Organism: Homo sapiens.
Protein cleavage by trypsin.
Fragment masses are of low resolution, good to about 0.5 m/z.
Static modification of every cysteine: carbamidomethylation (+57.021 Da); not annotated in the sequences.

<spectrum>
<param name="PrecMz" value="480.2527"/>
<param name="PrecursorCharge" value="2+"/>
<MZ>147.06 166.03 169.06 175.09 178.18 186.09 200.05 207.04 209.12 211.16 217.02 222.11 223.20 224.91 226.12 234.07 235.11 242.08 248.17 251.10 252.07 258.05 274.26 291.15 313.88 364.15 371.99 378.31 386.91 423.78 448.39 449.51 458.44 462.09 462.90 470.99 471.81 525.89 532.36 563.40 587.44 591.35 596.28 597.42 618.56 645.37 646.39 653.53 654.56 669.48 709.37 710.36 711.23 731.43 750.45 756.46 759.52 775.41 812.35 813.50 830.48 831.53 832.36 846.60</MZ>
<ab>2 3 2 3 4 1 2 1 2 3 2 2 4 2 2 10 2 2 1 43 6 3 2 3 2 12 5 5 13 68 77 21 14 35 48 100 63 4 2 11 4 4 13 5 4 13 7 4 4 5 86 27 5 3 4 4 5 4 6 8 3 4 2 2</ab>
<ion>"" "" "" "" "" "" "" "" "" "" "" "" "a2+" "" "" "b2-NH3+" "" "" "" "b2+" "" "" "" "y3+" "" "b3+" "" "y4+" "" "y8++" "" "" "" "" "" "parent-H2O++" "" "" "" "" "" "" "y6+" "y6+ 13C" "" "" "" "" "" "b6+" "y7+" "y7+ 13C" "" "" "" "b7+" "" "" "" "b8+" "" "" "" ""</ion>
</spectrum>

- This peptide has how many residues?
  Length: 9 residues.

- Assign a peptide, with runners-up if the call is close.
  LHLM[Oxidation]ASSGK
Chance of being right: 0.99
Alternative assignments: none

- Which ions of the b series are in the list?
  b2, b3, b6, b7 and b8.